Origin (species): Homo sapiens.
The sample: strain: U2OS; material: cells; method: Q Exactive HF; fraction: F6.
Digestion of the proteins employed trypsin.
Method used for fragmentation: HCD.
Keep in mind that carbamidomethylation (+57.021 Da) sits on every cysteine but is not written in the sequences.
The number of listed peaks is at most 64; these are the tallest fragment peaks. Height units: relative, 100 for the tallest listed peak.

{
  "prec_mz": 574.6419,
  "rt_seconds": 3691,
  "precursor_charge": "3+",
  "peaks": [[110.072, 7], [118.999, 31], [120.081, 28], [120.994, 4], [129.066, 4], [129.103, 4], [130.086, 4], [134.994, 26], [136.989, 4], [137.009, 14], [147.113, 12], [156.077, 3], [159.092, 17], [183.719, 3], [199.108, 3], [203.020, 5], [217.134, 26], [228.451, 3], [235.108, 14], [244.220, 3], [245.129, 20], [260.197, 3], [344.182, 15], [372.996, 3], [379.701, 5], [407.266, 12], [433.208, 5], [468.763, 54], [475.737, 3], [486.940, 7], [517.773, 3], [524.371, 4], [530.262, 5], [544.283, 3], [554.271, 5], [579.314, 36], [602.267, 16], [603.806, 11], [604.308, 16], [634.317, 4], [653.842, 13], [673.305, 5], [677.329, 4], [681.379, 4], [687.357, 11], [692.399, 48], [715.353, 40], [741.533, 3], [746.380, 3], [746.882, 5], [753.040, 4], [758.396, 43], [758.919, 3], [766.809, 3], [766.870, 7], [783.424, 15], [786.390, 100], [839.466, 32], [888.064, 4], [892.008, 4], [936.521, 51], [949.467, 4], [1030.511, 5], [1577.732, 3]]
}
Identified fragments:
120.081  immonium F
129.103  y1-H2O
130.086  y1-NH3
147.113  y1
159.092  immonium W
217.134  PF-CO internal
245.129  PF internal
260.197  y2
407.266  y3
433.208  FLGD internal
468.763  y8++
530.262  PFLGD internal
579.314  y5
602.267  b5
677.329  PFLGDF internal
687.357  a6
692.399  y6
715.353  b6
758.396  a7
786.390  b7
839.466  y7
936.521  y8
1030.511  b9
Leading candidate: WRGDSLAPFLGDFLK [high, 99%]
Molecular formula: C82H120N20O21
Monoisotopic mass: 1720.8937 Da
Mass error: +5.9 ppm
Bonds covered: 9 of 14
Neutral mass: 1720.904 Da
Residues the ladder does not order: W1-S5, G11-D12